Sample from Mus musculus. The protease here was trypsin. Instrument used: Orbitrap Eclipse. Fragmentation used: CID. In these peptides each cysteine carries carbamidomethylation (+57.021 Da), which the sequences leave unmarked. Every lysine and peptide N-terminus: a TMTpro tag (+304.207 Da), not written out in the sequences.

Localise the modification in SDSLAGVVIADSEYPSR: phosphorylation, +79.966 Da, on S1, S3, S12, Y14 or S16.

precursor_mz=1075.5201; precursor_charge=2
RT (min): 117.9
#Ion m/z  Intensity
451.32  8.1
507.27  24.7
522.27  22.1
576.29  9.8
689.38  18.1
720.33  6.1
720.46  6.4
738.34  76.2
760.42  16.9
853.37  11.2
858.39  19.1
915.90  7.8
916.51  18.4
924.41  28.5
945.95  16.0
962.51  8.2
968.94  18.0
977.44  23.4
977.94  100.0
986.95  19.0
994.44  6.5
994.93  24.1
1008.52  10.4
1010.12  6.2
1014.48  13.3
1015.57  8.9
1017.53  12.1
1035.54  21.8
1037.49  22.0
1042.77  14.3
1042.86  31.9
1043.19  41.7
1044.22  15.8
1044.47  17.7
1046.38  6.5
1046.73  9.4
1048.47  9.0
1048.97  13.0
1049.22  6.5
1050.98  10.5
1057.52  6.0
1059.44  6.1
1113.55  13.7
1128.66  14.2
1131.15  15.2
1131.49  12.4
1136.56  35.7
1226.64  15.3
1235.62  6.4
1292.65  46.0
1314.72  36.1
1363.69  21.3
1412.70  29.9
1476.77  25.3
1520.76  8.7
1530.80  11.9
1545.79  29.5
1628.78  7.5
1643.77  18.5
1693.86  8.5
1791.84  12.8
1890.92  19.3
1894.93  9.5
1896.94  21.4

The answer is S3, corresponding to SDS(+79.97)LAGVVIADSEYPSR. The ions b2 at 507.27 and y15 at 1643.77 fit S3 and not S1. The fragment evidence, y6 at 738.34, y10 at 1136.56 and y12 at 1292.65, agrees with S3 but not with S12. The ions y6 at 738.34, y10 at 1136.56 and y12 at 1292.65 fit S3 and not Y14.

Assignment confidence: near certain
Ion assignments: 738.34: y6; 1292.65: y12; 1314.72: b11-H3PO4; 1136.56: y10; 1412.70: b11; 1545.79: y15-H3PO4; 924.41: y8; 1476.77: y14; 507.27: b2; 522.27: y4; 1037.49: y9; 1363.69: y13; 858.39: b5; 1643.77: y15; 916.51: b7-H3PO4; 689.38: b4-H3PO4; 760.42: b5-H3PO4; 1226.64: b9; 1128.66: b9-H3PO4; 1113.55: b8; 1014.48: b7; 1791.84: b14; 1530.80: b13-H3PO4; 853.37: y7; 576.29: b3-H3PO4; 1015.57: b8-H3PO4; 1693.86: b14-H3PO4; 1628.78: b13; 1235.62: y11; 720.33: y6-H2O